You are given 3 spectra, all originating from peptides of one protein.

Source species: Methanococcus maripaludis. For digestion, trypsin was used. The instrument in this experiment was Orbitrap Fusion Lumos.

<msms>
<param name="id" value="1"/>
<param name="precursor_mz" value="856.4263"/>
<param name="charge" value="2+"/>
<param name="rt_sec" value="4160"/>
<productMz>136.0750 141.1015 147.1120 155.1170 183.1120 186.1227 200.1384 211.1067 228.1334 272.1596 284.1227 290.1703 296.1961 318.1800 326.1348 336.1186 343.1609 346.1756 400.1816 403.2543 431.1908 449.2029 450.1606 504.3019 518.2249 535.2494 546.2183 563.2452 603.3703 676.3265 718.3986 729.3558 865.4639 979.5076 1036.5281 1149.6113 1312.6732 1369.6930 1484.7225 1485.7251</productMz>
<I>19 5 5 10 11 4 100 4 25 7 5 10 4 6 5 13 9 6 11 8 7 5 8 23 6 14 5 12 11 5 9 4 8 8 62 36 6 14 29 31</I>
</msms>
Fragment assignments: a2+ at 200.1384 | y9+ at 1036.5281 | y10+ at 1149.6113 | y13+ 13C at 1485.7251 | y13+ at 1484.7225 | b2+ at 228.1334 | y4+ at 504.3019 | imm(Y) at 136.0750 | a5+ at 535.2494 | y12+ at 1369.6930 | int(DGY) at 336.1186 | b5+ at 563.2452 | b4+ at 400.1816 | y5+ at 603.3703 | y2+ at 290.1703 | y6+ at 718.3986 | b3+ at 343.1609 | y8+ at 979.5076 | y3+ at 403.2543 | y7+ at 865.4639 | y2-H2O+ at 272.1596 | y11+ at 1312.6732 | y1+ at 147.1120 | b3-NH3+ at 326.1348 | b6+ at 676.3265 | b5-NH3+ at 546.2183 | int(IDGY) at 449.2029 | b2-NH3+ at 211.1067
Ranking: {"NIDGYIGNFDVTLE[Methyl]K": "probable"}

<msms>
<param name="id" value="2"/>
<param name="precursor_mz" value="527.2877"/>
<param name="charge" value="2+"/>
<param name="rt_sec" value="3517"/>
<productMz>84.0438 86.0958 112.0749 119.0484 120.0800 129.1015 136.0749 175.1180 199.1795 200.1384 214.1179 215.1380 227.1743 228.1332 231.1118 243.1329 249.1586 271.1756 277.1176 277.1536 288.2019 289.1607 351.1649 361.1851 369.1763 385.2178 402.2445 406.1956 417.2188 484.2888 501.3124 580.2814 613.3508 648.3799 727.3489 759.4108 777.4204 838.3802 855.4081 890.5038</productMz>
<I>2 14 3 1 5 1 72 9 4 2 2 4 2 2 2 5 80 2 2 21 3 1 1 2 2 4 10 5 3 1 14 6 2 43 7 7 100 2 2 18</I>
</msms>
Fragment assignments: y6+ at 777.4204 | a2+ at 249.1586 | imm(Y) at 136.0749 | y5+ at 648.3799 | b2+ at 277.1536 | y7+ at 890.5038 | y4+ at 501.3124 | imm(L/I) at 86.0958 | y3+ at 402.2445 | y1+ at 175.1180 | y6-H2O+ at 759.4108 | imm(F) at 120.0800 | b3+ at 406.1956 | int(LE) at 243.1329 | y3-NH3+ at 385.2178 | int(LE-CO) at 215.1380 | y2+ at 288.2019 | imm(E-H2O) at 84.0438 | int(EF) at 277.1176 | y2-NH3+ at 271.1756 | int(NI-CO) at 200.1384 | int(VN) at 214.1179 | int(NI) at 228.1332 | int(FVN) at 361.1851 | y4-NH3+ at 484.2888
Ranking: {"YLEFVNIR": "confident"}

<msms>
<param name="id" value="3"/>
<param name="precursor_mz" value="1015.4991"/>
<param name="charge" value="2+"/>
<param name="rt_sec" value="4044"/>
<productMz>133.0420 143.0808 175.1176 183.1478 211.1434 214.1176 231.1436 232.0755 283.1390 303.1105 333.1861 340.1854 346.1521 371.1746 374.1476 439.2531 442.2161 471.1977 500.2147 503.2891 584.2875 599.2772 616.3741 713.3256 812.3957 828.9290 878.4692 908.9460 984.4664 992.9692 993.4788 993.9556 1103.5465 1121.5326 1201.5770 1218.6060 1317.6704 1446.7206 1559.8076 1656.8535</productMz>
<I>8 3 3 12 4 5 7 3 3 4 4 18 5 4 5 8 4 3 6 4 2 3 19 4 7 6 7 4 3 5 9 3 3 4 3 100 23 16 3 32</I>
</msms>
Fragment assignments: y11+ at 1218.6060 | y15+ at 1656.8535 | y12+ at 1317.6704 | y6+ at 616.3741 | int(PIE) at 340.1854 | y13+ at 1446.7206 | int(PI-CO) at 183.1478 | int(PIEV) at 439.2531 | imm(C(cam)) at 133.0420 | y8+ at 878.4692 | b8+ at 812.3957 | int(C[Carbamidomethyl]PIE) at 500.2147 | y15++ at 828.9290 | a4+ at 346.1521 | b4+ at 374.1476 | b3+ at 214.1176 | int(PI) at 211.1434 | int(C[Carbamidomethyl]PI) at 371.1746 | b7+ at 713.3256 | y16++ at 908.9460 | int(AAC[Carbamidomethyl]) at 303.1105 | y5+ at 503.2891 | y3+ at 333.1861 | y11-NH3+ at 1201.5770 | b2+ at 143.0808 | int(AC[Carbamidomethyl]) at 232.0755 | y14+ at 1559.8076 | y1+ at 175.1176 | b5+ at 471.1977 | y10-H2O+ at 1103.5465 | b6+ at 584.2875
Ranking: {"AAAC[Carbamidomethyl]PIEVPNEFDLGLGTR": "confident"}

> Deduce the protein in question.
H(2)/formate:CoB-CoM heterodisulfide,ferredoxin reductase subunit A (hdrA, Q6LWL2).

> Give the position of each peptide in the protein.
YLEFVNIR (93-100), NIDGYIGNFDVTLEK (222-236), AAACPIEVPNEFDLGLGTR (253-271).

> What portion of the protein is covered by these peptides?
Sequence coverage: 42/658 residues, 6%.